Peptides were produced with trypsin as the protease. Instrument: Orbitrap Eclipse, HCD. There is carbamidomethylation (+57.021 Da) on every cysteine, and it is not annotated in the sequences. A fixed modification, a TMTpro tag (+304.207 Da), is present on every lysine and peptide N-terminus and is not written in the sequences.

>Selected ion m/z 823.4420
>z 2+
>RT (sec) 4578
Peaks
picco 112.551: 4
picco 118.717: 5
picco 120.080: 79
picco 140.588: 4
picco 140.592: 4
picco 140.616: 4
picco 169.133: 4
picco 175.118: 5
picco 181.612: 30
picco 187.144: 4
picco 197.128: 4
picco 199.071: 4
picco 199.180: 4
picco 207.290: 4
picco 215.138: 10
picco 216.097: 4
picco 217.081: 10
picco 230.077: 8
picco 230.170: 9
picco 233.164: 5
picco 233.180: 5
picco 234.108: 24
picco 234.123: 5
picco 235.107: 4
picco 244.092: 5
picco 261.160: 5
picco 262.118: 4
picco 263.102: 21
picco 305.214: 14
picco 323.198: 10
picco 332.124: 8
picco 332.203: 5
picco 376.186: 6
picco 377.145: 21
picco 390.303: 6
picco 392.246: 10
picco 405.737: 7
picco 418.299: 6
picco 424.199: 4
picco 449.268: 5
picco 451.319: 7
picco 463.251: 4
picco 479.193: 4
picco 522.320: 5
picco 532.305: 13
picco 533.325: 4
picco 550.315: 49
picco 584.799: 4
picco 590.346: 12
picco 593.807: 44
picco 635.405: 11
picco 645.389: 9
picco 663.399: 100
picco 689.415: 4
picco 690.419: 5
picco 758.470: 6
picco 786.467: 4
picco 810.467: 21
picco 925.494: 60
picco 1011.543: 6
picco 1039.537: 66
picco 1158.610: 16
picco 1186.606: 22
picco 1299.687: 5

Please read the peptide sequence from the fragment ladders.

Taking the precursor at m/z 823.4420 with its charge of 2+, we get a neutral mass of 1644.869 Da.

b series, N-terminal residue first, counted from a proton (1.007):
b1 392.246: +391.239 = S with the terminal +304.21
b2 449.268: +57.022 = G
b3 550.315: +101.047 = T
b4 663.399: +113.084 = L/I
b5 810.467: +147.068 = F
b6 925.494: +115.027 = D
b7 1039.537: +114.043 = N
b8 1186.606: +147.069 = F
b9 1299.687: +113.081 = L/I
Step from the last b ion to MH+ less water: 328.18 = a stretch of undetermined residues

What the steps support is SGTLFDNFL<gap 328.18>; they leave the rest open. Leu and Ile weigh the same, so both are written L.

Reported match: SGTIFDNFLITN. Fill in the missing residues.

- ITN: calculated 328.175, observed 328.18
Peptide mass: 1644.868 Da (calculated).

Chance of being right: 99%
Peaks accounted for: imm. F 120.080; int. TI-CO 187.144; int. TI-H2O 197.128; int. TI 215.138; y2-H2O+ 216.097; y2-NH3+ 217.081; int. DN 230.077; int. IF-CO 233.164; y2+ 234.108; int. NF-CO 234.123; int. FD-CO 235.107; int. IF 261.160; int. NF 262.118; int. FD 263.102; whole tag 305.214; int. IFD 376.186; int. FDN 377.145; b1+ 392.246; b2+ 449.268; a3+ 522.320; b3-H2O+ 532.305; b3+ 550.315; a4+ 635.405; b4-H2O+ 645.389; b4+ 663.399; b5+ 810.467; b6+ 925.494; a7+ 1011.543; b7+ 1039.537; a8+ 1158.610; b8+ 1186.606; b9+ 1299.687